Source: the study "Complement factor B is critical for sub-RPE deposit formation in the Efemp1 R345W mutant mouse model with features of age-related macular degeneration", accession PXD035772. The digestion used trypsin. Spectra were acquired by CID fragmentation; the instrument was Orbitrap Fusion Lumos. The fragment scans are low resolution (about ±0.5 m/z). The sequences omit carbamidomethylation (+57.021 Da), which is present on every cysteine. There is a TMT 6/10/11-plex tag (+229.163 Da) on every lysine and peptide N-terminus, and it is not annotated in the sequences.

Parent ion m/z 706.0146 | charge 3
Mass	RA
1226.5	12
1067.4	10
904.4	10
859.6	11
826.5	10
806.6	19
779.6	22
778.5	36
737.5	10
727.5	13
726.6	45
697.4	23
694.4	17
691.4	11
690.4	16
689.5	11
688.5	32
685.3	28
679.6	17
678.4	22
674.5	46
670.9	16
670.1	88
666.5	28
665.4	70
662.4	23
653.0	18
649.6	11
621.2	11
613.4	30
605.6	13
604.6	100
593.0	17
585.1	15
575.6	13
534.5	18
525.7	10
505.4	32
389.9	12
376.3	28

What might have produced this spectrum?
{"CACPDAYTGILCEK": 0.99}

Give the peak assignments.
376.3 -> y1 | 389.9 -> y4++ | 505.4 -> y2 | 534.5 -> b7++ | 585.1 -> b8++ | 604.6 -> b9-H2O++ | 613.4 -> b9++ | 621.2 -> b3 | 665.4 -> y3 | 666.5 -> y3 13C | 670.1 -> b10++ | 690.4 -> a4 | 726.6 -> b11++ | 778.5 -> y4 | 779.6 -> y4 13C | 806.6 -> b12++ | 904.4 -> b6 | 1067.4 -> b7

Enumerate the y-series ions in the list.
y1, y2, y3 and y4.

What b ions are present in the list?
b3, b6, b7, b8, b9, b10, b11 and b12.